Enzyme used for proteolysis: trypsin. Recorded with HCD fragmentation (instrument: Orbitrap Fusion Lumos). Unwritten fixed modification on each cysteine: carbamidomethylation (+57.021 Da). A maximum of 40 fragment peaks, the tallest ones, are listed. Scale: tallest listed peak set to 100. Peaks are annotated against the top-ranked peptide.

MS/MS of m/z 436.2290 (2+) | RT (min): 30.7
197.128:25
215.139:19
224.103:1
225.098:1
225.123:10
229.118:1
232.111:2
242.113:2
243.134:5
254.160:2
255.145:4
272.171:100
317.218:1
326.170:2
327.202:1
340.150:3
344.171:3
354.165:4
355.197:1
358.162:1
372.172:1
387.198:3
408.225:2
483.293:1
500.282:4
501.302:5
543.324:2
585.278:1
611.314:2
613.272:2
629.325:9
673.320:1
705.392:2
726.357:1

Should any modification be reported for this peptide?
None to report.

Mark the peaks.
{"y2 +PR": 272.171, "y3 +D": 387.198, "y4 +I": 500.282, "y5 +E": 629.325, "b2 +EL": 243.134, "b3 +E": 372.172, "y2-H2O": 254.160, "y2-NH3": 255.145, "y5-H2O": 611.314, "b2-H2O": 225.123, "b3-H2O": 354.165, "a2": 215.139, "int ID": 229.118, "int IDP": 326.170, "int EID-H2O": 340.150, "int EID": 358.162}

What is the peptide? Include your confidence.
1) ELEIDPR (0.99)